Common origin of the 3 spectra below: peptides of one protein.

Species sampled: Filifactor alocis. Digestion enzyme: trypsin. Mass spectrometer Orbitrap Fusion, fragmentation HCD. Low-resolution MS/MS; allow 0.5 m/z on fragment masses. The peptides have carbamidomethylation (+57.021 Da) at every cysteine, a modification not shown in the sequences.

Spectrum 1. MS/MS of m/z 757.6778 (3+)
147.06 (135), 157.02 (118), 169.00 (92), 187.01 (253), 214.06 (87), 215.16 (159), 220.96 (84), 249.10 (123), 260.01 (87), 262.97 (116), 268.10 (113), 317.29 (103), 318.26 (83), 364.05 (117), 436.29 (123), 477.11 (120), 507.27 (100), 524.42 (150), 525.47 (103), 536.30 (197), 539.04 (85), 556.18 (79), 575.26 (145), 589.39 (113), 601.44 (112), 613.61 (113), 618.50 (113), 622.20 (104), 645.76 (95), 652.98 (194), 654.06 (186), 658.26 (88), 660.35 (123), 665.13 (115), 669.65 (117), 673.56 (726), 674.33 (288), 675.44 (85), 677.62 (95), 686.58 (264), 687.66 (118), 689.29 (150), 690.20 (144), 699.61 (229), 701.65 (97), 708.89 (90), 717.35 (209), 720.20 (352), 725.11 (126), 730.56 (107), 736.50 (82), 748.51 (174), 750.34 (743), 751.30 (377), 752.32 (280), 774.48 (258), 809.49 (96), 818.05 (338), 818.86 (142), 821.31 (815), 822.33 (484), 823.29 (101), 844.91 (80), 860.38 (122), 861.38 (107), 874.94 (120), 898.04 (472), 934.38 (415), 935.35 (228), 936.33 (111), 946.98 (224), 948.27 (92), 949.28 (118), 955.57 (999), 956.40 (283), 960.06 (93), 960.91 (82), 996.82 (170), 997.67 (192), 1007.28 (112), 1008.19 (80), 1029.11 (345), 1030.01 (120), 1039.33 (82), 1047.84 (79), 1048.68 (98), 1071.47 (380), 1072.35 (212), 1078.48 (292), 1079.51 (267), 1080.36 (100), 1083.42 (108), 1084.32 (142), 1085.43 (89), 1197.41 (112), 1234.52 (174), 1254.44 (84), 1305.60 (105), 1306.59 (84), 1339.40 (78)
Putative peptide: LTM[Oxidation]DCSNGAAYHIAPEVYSR, 99%
Annotation:
750.34  y6
821.31  y7
934.38  y8
1071.47  y9
1234.52  y10
1305.60  y11
774.48  y14++
818.05  y15++
898.04  y16++
955.57  y17++
1029.11  y18++
720.20  y19+++
215.16  b2
477.11  b4
157.02  y1-H2O
948.27  b9-H2O
949.28  b9-NH3
187.01  a2
751.30  y6 iso1
822.33  y7 iso1
935.35  y8 iso1
1072.35  y9 iso1
1306.59  y11 iso1

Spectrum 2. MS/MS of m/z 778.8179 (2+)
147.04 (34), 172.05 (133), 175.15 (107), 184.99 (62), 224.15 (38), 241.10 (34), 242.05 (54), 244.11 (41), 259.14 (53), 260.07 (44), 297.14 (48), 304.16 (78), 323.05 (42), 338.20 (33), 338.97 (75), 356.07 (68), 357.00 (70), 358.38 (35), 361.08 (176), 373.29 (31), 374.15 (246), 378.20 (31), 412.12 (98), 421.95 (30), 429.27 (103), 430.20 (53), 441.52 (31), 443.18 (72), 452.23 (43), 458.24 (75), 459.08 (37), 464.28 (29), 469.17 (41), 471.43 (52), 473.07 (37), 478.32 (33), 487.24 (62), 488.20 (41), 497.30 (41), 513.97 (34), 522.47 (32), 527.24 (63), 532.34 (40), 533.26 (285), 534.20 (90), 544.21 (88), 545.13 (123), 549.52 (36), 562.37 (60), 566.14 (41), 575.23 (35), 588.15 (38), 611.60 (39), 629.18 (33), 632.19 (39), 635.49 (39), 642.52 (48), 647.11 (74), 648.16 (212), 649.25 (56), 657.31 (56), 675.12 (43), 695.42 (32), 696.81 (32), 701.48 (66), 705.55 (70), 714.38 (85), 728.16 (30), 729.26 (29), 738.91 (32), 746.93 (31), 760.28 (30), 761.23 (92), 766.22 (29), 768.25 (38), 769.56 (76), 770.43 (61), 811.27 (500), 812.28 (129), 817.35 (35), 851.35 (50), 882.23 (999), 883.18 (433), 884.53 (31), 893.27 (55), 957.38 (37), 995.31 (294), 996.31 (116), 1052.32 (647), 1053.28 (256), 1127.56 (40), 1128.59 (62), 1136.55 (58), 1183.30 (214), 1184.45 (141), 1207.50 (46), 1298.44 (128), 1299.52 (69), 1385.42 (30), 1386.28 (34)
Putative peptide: NGSDMGIAYDGDADR, 99%
Annotation:
175.15  y1
361.08  y3
533.26  y5
648.16  y6
811.27  y7
882.23  y8
995.31  y9
1052.32  y10
1183.30  y11
1298.44  y12
1385.42  y13
172.05  b2
259.14  b3
374.15  b4
675.12  b7
241.10  b3-H2O
242.05  b3-NH3
356.07  b4-H2O
357.00  b4-NH3
544.21  b6-H2O
545.13  b6-NH3
657.31  b7-H2O
728.16  b8-H2O
649.25  y6 iso1
812.28  y7 iso1
883.18  y8 iso1
996.31  y9 iso1
1053.28  y10 iso1
1184.45  y11 iso1
1299.52  y12 iso1

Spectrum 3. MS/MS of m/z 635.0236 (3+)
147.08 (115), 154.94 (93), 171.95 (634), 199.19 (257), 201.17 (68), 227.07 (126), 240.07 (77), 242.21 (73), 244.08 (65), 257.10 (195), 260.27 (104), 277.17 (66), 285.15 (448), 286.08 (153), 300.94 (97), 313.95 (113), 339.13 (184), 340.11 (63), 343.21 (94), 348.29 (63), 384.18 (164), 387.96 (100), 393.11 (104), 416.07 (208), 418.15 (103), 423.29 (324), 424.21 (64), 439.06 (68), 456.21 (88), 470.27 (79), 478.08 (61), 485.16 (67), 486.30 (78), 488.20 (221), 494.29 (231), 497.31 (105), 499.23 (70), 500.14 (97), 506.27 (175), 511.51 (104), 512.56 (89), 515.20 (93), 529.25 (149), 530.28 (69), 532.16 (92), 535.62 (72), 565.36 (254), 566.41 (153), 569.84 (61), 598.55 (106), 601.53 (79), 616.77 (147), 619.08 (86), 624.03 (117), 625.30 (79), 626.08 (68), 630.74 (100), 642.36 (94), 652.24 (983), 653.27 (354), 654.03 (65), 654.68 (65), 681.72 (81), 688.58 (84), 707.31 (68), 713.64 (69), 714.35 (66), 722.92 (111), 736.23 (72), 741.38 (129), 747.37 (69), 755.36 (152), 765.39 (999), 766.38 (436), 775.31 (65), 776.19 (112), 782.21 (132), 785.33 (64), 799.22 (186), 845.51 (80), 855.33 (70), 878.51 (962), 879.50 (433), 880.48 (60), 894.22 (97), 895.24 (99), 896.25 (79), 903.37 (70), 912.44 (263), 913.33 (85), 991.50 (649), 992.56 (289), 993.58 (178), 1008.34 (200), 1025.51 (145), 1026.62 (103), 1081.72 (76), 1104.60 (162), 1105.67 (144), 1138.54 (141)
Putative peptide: GNIVDGDQILLISAAYLK, 99%
Annotation:
147.08  y1
260.27  y2
423.29  y3
494.29  y4
565.36  y5
652.24  y6
765.39  y7
878.51  y8
991.50  y9
1104.60  y10
616.77  y11++
171.95  b2
285.15  b3
384.18  b4
499.23  b5
799.22  b8
912.44  b9
1025.51  b10
1138.54  b11
569.84  b11++
242.21  y2-H2O
747.37  y7-H2O
154.94  b2-NH3
782.21  b8-NH3
257.10  a3
424.21  y3 iso1
653.27  y6 iso1
766.38  y7 iso1
879.50  y8 iso1
913.33  b9 iso1
992.56  y9 iso1
1026.62  b10 iso1
1105.67  y10 iso1

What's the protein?
Phosphoglucosamine mutase (glmM, D6GS12).

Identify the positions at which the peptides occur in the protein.
LTMDCSNGAAYHIAPEVYSR (176-195), NGSDMGIAYDGDADR (231-245), GNIVDGDQILLISAAYLK (253-270).

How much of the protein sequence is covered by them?
They cover 12% of the protein, 53 of its 448 residues.